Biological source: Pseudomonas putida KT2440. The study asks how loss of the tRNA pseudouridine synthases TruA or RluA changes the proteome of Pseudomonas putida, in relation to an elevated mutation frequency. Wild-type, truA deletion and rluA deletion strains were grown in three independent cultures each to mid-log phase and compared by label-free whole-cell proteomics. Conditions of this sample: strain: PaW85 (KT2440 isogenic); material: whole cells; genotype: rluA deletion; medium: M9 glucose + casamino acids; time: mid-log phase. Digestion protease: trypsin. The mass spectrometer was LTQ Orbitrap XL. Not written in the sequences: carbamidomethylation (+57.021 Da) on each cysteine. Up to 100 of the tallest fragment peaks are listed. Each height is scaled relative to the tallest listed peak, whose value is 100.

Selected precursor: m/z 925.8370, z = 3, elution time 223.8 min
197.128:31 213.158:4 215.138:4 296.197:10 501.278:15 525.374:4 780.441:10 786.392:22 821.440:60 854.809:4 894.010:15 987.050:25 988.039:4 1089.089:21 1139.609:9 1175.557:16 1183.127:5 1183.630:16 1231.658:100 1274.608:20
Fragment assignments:
  1231.658 y22(2+)
  821.440 y22(3+)
  197.128 b2-H2O
  987.050 y17(2+)
  1089.089 y19(2+)
  894.010 y16(2+)
  780.441 y14(2+)
  296.197 b3-H2O
  1139.609 y20(2+)
  1183.127 y21(2+)
  215.138 b2
Call: ITVPSTGFWNITIDTVTTRPISVTR
Est. probability: 90%
Mods: none
Error: -2.7 ppm
Intensity explained: 73%
Neutral mass: 2774.489 Da